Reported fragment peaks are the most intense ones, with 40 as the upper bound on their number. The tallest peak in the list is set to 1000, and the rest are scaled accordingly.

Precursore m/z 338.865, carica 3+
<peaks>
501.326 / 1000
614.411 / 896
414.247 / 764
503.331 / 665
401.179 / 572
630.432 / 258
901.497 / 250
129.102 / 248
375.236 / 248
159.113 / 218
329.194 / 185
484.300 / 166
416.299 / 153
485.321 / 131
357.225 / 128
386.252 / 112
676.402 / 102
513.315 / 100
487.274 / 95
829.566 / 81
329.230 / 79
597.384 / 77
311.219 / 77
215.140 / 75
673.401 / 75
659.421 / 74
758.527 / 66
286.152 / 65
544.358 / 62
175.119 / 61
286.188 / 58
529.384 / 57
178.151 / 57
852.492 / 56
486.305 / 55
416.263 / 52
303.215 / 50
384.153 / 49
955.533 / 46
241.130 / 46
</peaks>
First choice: REDLRGRL
Probability: 0.90
PTMs: none; Calculated mass: 1013.5730 Da; Matched intensity: 37%; Bond coverage: 3 of 7; Source protein: Transmembrane protein 121 (TMEM121, Q9BTD3); Position in protein: 143-150; Taxon: Homo sapiens; Order not fixed by the main ion series: R1-E2, R5-L8
Labelled peaks: 286.15 b2, 384.15 b3-NH3, 401.18 b3, 484.30 y4-NH3, 501.33 y4, 597.38 y5-NH3, 614.41 y5
Apparently also in the isolation window: SVAKTILKR, charge 3, m/z 339.23; its peaks: 175.12 y1, 303.22 y2, 416.30 y3, 529.38 y4, 630.43 y5, 758.53 y6, 829.57 y7

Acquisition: The sample comes from Homo sapiens. Sample conditions: strain: ECN90 beta-cell line; material: pancreatic beta cells; treatment: interferon-alpha; fraction: even HPLC fractions pool. Undigested sample; no protease applied. Tandem mass spectra were obtained on Q Exactive HF.